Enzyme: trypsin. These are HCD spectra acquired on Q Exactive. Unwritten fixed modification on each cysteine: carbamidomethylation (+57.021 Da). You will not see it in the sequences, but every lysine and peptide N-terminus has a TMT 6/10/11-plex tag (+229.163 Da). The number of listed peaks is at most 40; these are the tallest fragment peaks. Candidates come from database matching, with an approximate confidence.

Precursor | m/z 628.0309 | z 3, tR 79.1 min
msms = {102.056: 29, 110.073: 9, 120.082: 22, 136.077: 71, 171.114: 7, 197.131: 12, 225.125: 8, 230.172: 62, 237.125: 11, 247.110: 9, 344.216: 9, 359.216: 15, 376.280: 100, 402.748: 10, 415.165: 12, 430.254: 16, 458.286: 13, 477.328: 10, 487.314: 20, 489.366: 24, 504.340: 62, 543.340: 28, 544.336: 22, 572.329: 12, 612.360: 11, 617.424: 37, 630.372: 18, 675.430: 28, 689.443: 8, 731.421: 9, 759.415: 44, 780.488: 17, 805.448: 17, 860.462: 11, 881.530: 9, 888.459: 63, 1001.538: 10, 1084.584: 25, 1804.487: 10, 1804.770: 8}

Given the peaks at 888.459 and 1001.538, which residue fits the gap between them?
The match is leucine or isoleucine (L/I): gap 113.079, residue mass 113.084.

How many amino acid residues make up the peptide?
Number of residues: 12.

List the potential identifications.
1. EALSEELTYLQK: 99%

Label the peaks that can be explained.
376.280 y1+ | 504.340 y2+ | 617.424 y3+ | 780.488 y4+ | 881.530 y5+ | 359.216 b1+ | 430.254 b2+ | 543.340 b3+ | 630.372 b4+ | 759.415 b5+ | 888.459 b6+ | 1001.538 b7+ | 487.314 y2-NH3+ | 612.360 b4-H2O+ | 1084.584 b8-H2O+ | 731.421 a5+ | 860.462 a6+ | 102.056 immonium E | 136.077 immonium Y | 230.172 cleaved tag

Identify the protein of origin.
Keratin, type I cytoskeletal 26 (Krt26, Q3TRJ4, Mus musculus), residues 209 to 220.